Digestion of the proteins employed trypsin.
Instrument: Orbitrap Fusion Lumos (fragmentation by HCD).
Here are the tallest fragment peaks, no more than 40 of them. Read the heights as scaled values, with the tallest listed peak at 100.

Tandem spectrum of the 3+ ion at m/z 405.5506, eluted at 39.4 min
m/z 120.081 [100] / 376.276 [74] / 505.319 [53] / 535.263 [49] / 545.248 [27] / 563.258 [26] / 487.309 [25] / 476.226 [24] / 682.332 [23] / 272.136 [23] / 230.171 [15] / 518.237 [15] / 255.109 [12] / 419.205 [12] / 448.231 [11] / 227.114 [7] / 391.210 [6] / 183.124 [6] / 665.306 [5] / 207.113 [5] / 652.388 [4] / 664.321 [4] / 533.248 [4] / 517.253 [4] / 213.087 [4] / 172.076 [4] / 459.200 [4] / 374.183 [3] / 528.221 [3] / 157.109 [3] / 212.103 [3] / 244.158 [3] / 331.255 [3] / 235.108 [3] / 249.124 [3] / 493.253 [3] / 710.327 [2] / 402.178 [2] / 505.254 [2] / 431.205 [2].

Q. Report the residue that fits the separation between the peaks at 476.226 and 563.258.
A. The distance between the peaks is 87.032, which fits the residue mass of serine (S), 87.032.

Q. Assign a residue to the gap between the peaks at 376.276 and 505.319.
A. The spacing comes out at 129.043. That corresponds to glutamate (E), residue mass 129.043.

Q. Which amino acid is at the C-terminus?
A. It is lysine (K).

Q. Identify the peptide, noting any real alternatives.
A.
  RDFGSFEK(+229.16) (prob. 99%)

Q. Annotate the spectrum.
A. 120.08: Imm-F, 207.11: int SF-CO, 230.17: whole tag, 235.11: int SF, 244.16: y2-H2O 2+, 255.11: b2-NH3, 272.14: b2, 376.28: y1, 391.21: a3, 402.18: b3-NH3, 419.21: b3, 448.23: a4, 459.20: b4-NH3, 476.23: b4, 487.31: y2-H2O, 505.32: y2, 535.26: a5, 545.25: b5-H2O, 563.26: b5, 652.39: y3, 682.33: a6, 710.33: b6

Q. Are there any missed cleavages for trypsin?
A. Yes; the enzyme missed 1, after R1.

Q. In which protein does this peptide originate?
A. Superoxide dismutase [Mn], mitochondrial (Sod2, P09671), residues 123 to 130.

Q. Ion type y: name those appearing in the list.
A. y1, y2 and y3.

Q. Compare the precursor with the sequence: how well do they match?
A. That is an error of +0.4 ppm, since the calculated m/z is 405.5504.